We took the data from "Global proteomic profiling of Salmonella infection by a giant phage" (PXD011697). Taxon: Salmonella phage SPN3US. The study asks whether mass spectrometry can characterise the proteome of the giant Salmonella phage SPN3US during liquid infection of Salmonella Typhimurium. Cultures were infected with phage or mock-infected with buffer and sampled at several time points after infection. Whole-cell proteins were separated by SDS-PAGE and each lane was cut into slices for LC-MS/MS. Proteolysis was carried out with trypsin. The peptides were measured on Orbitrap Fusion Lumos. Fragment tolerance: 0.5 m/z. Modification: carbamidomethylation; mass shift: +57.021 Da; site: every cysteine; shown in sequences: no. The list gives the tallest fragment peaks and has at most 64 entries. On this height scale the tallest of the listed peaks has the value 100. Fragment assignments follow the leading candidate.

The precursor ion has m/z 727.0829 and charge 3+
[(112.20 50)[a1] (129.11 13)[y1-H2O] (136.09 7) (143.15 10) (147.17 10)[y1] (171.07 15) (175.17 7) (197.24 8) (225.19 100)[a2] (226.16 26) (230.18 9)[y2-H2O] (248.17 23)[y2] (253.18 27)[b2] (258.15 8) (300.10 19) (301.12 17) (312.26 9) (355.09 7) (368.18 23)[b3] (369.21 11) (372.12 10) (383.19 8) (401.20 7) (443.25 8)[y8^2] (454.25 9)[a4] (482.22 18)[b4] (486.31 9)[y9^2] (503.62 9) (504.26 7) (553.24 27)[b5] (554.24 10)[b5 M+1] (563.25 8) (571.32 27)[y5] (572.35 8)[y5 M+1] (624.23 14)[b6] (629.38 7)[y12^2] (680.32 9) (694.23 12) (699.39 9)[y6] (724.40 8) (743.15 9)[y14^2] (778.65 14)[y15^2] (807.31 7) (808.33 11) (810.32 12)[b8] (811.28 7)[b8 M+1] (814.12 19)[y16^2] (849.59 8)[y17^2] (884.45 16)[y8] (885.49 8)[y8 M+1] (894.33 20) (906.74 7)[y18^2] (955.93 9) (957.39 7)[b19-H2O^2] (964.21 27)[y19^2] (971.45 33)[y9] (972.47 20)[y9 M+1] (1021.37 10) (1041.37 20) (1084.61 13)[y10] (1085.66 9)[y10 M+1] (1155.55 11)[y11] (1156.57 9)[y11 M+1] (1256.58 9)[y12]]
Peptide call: [+26.0157]-LLDNAAADLTAISGQKPLITK
ID confidence: 90%
PTMs: an acetaldehyde adduct on the N-terminus; Theoretical neutral mass: 2178.2260 Da; Share of listed intensity explained: 68%; Bonds covered: 16 of 20; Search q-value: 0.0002; Neutral mass: 2178.227 Da